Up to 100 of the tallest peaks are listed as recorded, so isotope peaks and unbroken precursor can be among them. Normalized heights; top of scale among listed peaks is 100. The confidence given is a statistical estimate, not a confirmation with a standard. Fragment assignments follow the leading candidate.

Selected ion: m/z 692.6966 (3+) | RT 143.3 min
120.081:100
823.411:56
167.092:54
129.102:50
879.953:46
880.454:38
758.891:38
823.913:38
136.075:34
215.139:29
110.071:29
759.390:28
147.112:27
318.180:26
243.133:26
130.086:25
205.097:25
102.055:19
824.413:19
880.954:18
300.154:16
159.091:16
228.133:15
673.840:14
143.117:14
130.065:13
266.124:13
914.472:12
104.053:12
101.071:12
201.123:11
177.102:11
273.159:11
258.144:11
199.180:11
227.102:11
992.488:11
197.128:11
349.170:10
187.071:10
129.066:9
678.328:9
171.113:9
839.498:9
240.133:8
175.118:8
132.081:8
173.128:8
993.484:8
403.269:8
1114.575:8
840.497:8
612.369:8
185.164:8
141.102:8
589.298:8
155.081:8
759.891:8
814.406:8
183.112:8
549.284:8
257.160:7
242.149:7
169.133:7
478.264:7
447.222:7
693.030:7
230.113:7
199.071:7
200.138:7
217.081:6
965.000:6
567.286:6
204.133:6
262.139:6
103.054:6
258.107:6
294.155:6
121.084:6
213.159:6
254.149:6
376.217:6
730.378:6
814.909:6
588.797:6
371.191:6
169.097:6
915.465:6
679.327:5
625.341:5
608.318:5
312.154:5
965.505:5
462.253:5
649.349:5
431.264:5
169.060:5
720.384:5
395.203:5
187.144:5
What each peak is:
- Q immonium, 101.071
- E immonium, 102.055
- M immonium, 104.053
- H immonium, 110.071
- F immonium, 120.081
- F immonium isotope, 121.084
- y1-H2O, 129.102
- y1-NH3, 130.086
- internal GI-CO, 143.117
- y1, 147.112
- internal EG-H2O, 169.060
- internal GI, 171.113
- internal TV-CO, 173.128
- a2, 177.102
- internal TV-H2O, 183.112
- internal EG, 187.071
- internal TV, 201.123
- b2, 205.097
- internal IE-CO, 215.139
- internal TQ, 230.113
- internal IE, 243.133
- y2-H2O, 257.160
- y2-NH3, 258.144
- internal H(+57.02)A, 266.124
- internal VH(+57.02), 294.155
- internal IEG, 300.154
- b3, 318.180
- y3, 376.217
- internal TVH(+57.02), 395.203
- a4, 403.269
- b4, 431.264
- internal LMTT, 447.222
- y10-NH3 2+, 549.284
- y11 2+, 608.318
- y6, 649.349
- y12 2+, 673.840
- y7, 720.384
- y13 2+, 730.378
- y14 2+, 758.891
- y14 2+ isotope, 759.390
- y14 2+ 2nd isotope, 759.891
- y15-H2O 2+, 814.406
- y15-H2O 2+ isotope, 814.909
- y15 2+, 823.411
- y15 2+ isotope, 823.913
- y15 2+ 2nd isotope, 824.413
- y16 2+, 879.953
- y16 2+ isotope, 880.454
- y16 2+ 2nd isotope, 880.954
- y8, 914.472
- y18 2+, 965.000
- y18 2+ isotope, 965.505
- y10, 1114.575
Proposed sequence: FGIIEGLMTTVH(+57.02)ATTATQK
Confidence: fairly high, 90%
Modified residues: carbamidomethylation on H12; Chemical formula: C91H150N24O29S; Calculated monoisotopic mass: 2075.0721 Da; Explained intensity: 68%; Backbone bonds with an ion: 14 of 18

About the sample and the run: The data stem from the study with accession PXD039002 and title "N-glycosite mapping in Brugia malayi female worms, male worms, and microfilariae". The sample was obtained from Brugia malayi. The sample: material: microfilariae; time: microfilariae; treatment: PNGase F deglycosylation in 18O water; extract: total tryptic peptides (no enrichment). The enzyme used for digestion was trypsin. Spectra were recorded on Q Exactive using HCD fragmentation.